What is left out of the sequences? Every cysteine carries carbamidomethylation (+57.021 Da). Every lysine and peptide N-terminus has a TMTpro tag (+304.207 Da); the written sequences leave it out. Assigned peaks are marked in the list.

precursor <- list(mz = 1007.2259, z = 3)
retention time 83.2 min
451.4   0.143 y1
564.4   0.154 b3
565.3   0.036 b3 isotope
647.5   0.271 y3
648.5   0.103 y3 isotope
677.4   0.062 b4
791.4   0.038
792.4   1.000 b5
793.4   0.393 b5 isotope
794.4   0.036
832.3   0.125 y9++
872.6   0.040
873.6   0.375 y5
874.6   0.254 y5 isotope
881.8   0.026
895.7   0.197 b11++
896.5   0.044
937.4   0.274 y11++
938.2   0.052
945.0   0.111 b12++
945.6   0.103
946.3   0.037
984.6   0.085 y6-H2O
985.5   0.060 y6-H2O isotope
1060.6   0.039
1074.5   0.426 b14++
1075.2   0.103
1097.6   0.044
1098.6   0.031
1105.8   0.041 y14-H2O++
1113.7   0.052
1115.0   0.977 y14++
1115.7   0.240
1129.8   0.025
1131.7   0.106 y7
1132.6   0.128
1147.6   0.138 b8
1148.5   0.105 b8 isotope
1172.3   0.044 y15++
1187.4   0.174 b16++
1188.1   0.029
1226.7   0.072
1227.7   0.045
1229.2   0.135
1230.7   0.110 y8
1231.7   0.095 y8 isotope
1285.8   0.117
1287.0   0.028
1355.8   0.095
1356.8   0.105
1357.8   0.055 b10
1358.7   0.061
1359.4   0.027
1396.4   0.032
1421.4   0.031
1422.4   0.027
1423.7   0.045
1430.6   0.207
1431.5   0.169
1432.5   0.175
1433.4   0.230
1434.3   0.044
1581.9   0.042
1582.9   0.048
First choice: GSDLDPEEPIKVEEPEPVK
Conf.: near certain
Mods: only the fixed ones | Formula: C116[13C]21H222N24[15N]6O44 | Monoisotopic mass: 3018.6583 Da | Backbone bonds with an ion: 10 of 18 | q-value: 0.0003 | Source protein: SKA complex subunit 1 (SKA1, Q96BD8) | Position in protein: 107-125 | Residues whose order the peaks leave open: G1-D3, P6-E8, P9-I10, P15-E16, P17-V18

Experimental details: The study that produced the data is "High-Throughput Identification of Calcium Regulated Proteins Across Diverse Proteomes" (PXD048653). The sample is from Homo sapiens. Conditions of this sample: strain: HEK293T; material: cell lysate, soluble fraction after heating; treatment: thermal gradient 42-62 °C (PISA); fraction: 3. The protease used was trypsin. MS2 spectra: CID, acquired on Orbitrap Eclipse. Fragment tolerance: 0.5 m/z.